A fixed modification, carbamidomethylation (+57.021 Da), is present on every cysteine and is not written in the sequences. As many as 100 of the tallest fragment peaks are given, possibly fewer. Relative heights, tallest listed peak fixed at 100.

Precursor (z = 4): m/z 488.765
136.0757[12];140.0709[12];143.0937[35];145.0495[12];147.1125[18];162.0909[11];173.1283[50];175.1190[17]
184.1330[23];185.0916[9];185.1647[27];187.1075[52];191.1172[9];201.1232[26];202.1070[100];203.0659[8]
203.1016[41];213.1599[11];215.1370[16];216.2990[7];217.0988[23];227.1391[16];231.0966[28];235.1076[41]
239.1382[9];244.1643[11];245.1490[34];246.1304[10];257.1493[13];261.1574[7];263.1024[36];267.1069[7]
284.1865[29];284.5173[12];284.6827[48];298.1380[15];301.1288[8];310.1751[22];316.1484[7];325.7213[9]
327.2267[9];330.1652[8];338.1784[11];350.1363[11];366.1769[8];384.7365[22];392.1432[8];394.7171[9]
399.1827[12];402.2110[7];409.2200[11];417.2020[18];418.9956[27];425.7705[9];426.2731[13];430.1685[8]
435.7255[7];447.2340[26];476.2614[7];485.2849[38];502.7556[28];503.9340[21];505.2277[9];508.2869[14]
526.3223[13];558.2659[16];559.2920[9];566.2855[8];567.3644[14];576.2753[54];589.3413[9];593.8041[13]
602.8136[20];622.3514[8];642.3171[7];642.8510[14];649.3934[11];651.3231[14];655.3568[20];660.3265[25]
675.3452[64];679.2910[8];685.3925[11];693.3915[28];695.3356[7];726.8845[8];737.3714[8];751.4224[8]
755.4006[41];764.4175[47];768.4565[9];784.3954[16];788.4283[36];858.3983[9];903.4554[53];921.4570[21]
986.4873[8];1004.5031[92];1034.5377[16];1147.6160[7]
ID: TELVGPAHLIHEFVAYR
Conf.: confident, 99%
Calculated monoisotopic mass: 1951.0316 Da
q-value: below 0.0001
Source protein: Apoptotic protease-activating factor 1 (Apaf1, O88879)
Species: Mus musculus
Measured neutral mass: 1951.031 Da
Assigned peaks:
136.0757	immonium Y
175.1190	y1
203.1016	a2
231.0966	b2
246.1304	y4-NH3^2
338.1784	y2
409.2200	y3
503.9340	y13^3
508.2869	y4
642.8510	y10^2
655.3568	y5
726.8845	y12^2
755.4006	y13^2
784.3954	y6
903.4554	y7-H2O
921.4570	y7
1034.5377	y8
1147.6160	y9
Probably co-isolated: FDSLTDLVEHYK (3+, m/z 489.58): y1 147.1125, b2 263.1024, y2 310.1751, b3 350.1363, y3 447.2340, y4 576.2753, y5 675.3452, b6 679.2910, y6 788.4283, y8 1004.5031

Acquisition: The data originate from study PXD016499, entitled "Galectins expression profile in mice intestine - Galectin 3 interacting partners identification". This one is from Mus musculus. The digest was prepared with trypsin. The method of fragmentation was HCD.